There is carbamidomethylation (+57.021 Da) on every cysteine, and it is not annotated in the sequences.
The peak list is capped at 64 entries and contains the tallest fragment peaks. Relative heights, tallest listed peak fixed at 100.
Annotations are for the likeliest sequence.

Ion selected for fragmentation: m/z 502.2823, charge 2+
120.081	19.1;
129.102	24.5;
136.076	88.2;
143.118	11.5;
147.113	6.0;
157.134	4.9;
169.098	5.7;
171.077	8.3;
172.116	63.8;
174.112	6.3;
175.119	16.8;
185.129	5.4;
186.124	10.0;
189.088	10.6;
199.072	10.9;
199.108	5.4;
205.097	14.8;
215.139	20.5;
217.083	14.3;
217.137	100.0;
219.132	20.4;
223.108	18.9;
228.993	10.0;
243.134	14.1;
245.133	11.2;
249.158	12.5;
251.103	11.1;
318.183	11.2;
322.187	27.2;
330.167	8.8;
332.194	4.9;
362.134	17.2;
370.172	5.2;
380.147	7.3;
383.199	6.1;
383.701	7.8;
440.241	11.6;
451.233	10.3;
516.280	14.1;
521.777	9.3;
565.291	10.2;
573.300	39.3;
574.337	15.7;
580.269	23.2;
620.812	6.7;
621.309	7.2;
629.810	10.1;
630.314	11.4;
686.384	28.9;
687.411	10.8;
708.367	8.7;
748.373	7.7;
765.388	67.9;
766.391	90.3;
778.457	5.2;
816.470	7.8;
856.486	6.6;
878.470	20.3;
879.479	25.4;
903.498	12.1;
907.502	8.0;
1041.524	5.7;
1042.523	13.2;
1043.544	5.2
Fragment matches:
y1	147.113
y4	332.194
y6	516.280
y7	573.300
y8	686.384
y10	856.486
b2	205.097
b3	318.183
y1-18	129.102
y2-18	186.124
imm F	120.081
Match: FGILGPSGAGK (fairly confident)
Mods: none; Cleavages seen: 7 of 10; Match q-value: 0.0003

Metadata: Sample conditions: organism: Metallosphaera javensis; material: whole cells; treatment: none (host monoculture). The peptides result from digestion with trypsin. Instrument: Orbitrap Exploris 480, HCD.